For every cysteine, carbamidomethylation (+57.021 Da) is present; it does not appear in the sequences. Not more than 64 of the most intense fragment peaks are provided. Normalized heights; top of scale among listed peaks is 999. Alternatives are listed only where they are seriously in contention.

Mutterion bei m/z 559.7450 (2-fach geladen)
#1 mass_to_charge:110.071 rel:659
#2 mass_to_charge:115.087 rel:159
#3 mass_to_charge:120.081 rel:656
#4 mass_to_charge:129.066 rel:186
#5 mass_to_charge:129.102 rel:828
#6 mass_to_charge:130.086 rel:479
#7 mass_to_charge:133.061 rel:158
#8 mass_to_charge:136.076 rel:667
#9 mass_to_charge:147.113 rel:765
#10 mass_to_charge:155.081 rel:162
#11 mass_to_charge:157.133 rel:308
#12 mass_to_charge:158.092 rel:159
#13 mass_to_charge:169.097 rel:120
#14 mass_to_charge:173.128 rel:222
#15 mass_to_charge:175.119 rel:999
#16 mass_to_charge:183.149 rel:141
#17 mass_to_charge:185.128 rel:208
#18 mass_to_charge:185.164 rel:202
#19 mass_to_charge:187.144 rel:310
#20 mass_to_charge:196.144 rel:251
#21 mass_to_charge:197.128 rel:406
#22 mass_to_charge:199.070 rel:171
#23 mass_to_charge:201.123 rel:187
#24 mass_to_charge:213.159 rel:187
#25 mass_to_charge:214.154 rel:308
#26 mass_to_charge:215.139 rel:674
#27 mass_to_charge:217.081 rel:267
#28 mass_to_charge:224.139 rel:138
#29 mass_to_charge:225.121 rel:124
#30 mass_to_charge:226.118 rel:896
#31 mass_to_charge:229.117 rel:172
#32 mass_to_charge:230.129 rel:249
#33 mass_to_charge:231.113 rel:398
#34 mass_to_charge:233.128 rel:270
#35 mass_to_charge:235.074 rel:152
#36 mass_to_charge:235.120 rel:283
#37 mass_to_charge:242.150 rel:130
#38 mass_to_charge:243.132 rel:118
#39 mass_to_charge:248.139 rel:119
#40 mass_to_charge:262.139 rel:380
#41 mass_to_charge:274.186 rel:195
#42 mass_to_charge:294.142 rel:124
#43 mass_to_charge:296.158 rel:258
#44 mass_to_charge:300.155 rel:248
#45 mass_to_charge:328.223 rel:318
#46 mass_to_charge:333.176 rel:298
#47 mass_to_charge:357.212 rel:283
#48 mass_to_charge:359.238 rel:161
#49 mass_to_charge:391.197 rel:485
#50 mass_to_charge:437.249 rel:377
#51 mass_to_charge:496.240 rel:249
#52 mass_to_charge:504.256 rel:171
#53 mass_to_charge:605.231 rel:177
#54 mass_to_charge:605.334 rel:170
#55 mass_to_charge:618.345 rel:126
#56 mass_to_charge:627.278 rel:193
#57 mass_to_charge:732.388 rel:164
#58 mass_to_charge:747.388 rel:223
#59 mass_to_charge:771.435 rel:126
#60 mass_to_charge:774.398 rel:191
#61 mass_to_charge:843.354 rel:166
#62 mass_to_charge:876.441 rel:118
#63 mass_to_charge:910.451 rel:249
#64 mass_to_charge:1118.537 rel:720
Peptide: QFSEMYADK [0.99]
Modified residues: none | Explained intensity: 26% | Cleavages seen: 6 of 8 | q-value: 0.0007 | Precursor neutral mass: 1117.475 Da
Assignments: [(129.10, "y(1)-18"), (147.11, "y(1)"), (136.08, "immonium Y"), (120.08, "immonium F"), (130.09, "y(1)-17"), (262.14, "y(2)"), (333.18, "y(3)"), (496.24, "y(4)"), (627.28, "y(5)"), (605.23, "b(5)-18"), (843.35, "y(7)"), (248.14, "a(2)")]

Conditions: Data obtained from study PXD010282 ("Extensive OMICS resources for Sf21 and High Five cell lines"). The study's record names Spodoptera frugiperda and Trichoplusia ni. The sample: strain: Sf21; material: cells; extract: tryptic peptides, high pH reversed-phase prefractionated; method: MaxQuant Andromeda peak list, HCD FTMS. enzyme=trypsin. Fragment m/z values are singly charged equivalents where a charge could be assigned, and as recorded otherwise.